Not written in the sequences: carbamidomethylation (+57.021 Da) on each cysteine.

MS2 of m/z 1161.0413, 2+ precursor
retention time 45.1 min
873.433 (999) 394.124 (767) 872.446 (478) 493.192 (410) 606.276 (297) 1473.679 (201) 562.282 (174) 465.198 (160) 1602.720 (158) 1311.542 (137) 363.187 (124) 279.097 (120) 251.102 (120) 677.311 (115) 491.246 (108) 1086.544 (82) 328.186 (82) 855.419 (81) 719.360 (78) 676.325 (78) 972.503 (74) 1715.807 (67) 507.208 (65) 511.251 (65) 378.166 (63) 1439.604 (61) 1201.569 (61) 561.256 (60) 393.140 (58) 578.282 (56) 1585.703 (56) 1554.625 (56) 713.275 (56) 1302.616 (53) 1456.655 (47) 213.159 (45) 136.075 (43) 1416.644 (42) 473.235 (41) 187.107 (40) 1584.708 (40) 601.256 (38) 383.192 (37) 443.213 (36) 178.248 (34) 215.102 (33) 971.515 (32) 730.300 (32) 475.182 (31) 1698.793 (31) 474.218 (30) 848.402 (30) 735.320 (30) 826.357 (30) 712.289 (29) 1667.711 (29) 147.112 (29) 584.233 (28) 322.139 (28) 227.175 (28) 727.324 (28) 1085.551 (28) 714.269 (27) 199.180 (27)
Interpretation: DYDVLIEGNTDN[+0.9840]VPVNAQSEK
Chance of being right: 50%
Not ruled out: DYDVLIEGNTDNVPVN[+0.9840]AQSEK - 45%
Identified fragments (top candidate):
873.433 (999) [unknown] 394.124 (767) [b3] 872.446 (478) [y8] 493.192 (410) [b4] 606.276 (297) [b5] 1473.679 (201) [y14] 562.282 (174) [y5] 465.198 (160) [a4] 1602.720 (158) [y15] 1311.542 (137) [unknown] 363.187 (124) [y3] 279.097 (120) [b2] 251.102 (120) [a2] 677.311 (115) [unknown] 491.246 (108) [y4] 1086.544 (82) [y10] 328.186 (82) [internal-DVL] 855.419 (81) [y8-NH3] 719.360 (78) [b6] 676.325 (78) [y6] 972.503 (74) [unknown] 1715.807 (67) [y16] 507.208 (65) [unknown] 511.251 (65) [unknown] 378.166 (63) [internal-YDV] 1439.604 (61) [unknown] 1201.569 (61) [y11] 561.256 (60) [unknown] 393.140 (58) [unknown] 578.282 (56) [a5] 1585.703 (56) [y15-NH3] 1554.625 (56) [unknown] 713.275 (56) [unknown] 1302.616 (53) [y12] 1456.655 (47) [y14-NH3] 213.159 (45) [internal-VL] 136.075 (43) [imm(Y)] 1416.644 (42) [unknown] 473.235 (41) [y4-H2O] 187.107 (40) [internal-DV-CO] 1584.708 (40) [y15-H2O] 601.256 (38) [unknown] 383.192 (37) [unknown] 443.213 (36) [unknown] 178.248 (34) [unknown] 215.102 (33) [internal-DV] 971.515 (32) [y9] 730.300 (32) [unknown] 475.182 (31) [b4-H2O] 1698.793 (31) [y16-NH3] 474.218 (30) [y4-NH3] 848.402 (30) [b7] 735.320 (30) [unknown] 826.357 (30) [unknown] 712.289 (29) [unknown] 1667.711 (29) [unknown] 147.112 (29) [y1] 584.233 (28) [unknown] 322.139 (28) [unknown] 227.175 (28) [internal-LI] 727.324 (28) [unknown] 1085.551 (28) [unknown] 714.269 (27) [unknown] 199.180 (27) [internal-LI-CO]

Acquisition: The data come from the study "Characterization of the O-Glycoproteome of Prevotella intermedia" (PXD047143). Sample from Prevotella intermedia ATCC 25611 = DSM 20706. Sample details: strain: ATCC 25611. Protease: trypsin. Data acquired on Orbitrap Fusion Lumos.